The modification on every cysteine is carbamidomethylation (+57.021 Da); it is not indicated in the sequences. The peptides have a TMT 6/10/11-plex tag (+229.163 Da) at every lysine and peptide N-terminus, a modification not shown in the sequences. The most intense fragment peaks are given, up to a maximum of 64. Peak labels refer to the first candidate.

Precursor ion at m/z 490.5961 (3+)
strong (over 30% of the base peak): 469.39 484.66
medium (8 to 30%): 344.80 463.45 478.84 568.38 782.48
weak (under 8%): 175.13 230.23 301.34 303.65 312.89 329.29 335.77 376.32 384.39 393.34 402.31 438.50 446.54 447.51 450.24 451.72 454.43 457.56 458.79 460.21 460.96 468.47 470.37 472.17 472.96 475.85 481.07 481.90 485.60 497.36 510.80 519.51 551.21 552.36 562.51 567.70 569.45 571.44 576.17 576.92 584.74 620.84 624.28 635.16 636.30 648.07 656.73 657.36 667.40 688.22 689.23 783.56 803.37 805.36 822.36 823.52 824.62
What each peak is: {"175.13": "y(1)+", "450.24": "y(3)+", "551.21": "y(4)+", "344.80": "y(5)++", "803.37": "y(6)+", "402.31": "y(6)++", "571.44": "y(10)++", "329.29": "b(1)+", "497.36": "b(3)+", "568.38": "b(4)+", "667.40": "b(5)+", "782.48": "b(6)+", "510.80": "b(8)++", "469.39": "a(3)+", "484.66": "parent-H2O+++", "552.36": "y(4)+ M+1", "569.45": "b(4)+ M+1", "783.56": "b(6)+ M+1"}
Matches:
  VPAAVDHTM[Oxidation]QR (confidence 0.99)
PTMs: oxidation on M9; Molecular formula: C59[13C]4H105N18[15N]O19S; Monoisotopic mass: 1468.7659 Da; Precursor error: +0.4 ppm; Measured neutral mass: 1468.766 Da; Stretches of unproven order: P2-A3, M9-Q10

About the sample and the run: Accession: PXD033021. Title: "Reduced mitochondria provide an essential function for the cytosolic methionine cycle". The sample was sourced from Paratrimastix pyriformis. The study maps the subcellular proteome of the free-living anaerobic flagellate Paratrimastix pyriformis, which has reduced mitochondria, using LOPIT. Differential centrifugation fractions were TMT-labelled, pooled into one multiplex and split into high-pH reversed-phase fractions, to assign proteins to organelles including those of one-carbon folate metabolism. Conditions of this sample: material: cells; tmt channels: differential centrifugation subcellular fractions (LOPIT). Digestion enzyme: trypsin. The peptide ions were fragmented by CID; the mass spectrometer was Orbitrap Fusion. Fragment m/z values are accurate only to about 0.5.